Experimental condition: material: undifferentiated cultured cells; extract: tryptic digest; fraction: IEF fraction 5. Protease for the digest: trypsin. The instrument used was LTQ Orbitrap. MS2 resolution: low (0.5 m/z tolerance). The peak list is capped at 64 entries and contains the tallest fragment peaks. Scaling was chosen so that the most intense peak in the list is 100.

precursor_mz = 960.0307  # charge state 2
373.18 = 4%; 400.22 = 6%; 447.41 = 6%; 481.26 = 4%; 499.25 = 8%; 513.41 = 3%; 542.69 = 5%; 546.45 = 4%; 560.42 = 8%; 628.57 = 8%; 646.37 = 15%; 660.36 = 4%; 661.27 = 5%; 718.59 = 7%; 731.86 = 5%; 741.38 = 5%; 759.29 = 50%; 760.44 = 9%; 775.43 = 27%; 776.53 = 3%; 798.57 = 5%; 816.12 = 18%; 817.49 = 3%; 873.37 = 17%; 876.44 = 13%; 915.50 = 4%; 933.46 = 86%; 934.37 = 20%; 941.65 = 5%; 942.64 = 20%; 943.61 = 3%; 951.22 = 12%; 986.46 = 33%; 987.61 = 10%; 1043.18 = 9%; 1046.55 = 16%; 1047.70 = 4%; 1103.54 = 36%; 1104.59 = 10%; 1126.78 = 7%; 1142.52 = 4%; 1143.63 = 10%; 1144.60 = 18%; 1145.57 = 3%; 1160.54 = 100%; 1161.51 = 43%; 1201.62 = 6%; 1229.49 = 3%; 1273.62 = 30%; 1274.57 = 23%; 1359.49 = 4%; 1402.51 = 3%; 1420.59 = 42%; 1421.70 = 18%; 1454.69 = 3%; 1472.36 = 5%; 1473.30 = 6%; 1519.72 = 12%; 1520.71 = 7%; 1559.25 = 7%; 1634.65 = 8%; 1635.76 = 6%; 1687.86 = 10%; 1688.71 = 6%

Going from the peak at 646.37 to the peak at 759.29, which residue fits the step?
Taking the difference yields 112.92, in agreement with leucine or isoleucine (L/I), residue mass 113.08.

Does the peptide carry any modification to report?
None.

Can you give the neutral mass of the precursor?
A neutral mass of 1918.047 Da follows from (m/z − 1.00728) × 2.

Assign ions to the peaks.
y6 at 560.42; y7 at 661.27; y9 at 775.43; y10 at 876.44; y11 at 933.46; y12 at 1046.55; y13 at 1103.54; y14 at 1160.54; y15 at 1273.62; y16 at 1420.59; y17 at 1519.72; y18 at 1634.65; b4 at 400.22; b5 at 499.25; b6 at 646.37; b7 at 759.29; b9 at 873.37; b10 at 986.46; b12 at 1144.60; b13 at 1201.62; b19 at 1687.86; y11-18 at 915.50; y14-18 at 1142.52; b5-18 at 481.26; b7-18 at 741.38; b16-18 at 1454.69; precursor-18^2+ at 951.22; b7 isotope at 760.44; y9 isotope at 776.53; y11 isotope at 934.37; b10 isotope at 987.61; y12 isotope at 1047.70; y13 isotope at 1104.59; b12 isotope at 1145.57; y14 isotope at 1161.51; y15 isotope at 1274.57; y16 isotope at 1421.70; y17 isotope at 1520.71; y18 isotope at 1635.76; b19 isotope at 1688.71

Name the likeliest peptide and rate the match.
GKVDVFIGGIGTGGTISGAGR
Posterior probability: 99%

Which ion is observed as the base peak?
The peak at m/z 1160.54 is the ion y14, which here means the last 14 residues (GGIGTGGTISGAGR), charge 1+.

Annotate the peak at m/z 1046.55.
Ion y12 is the peak at m/z 1046.55: the last 12 residues (IGTGGTISGAGR), charge 1+.

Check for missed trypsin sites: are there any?
Missed sites: 1, after K2.

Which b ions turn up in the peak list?
b4, b5, b6, b7, b9, b10, b12, b13 and b19.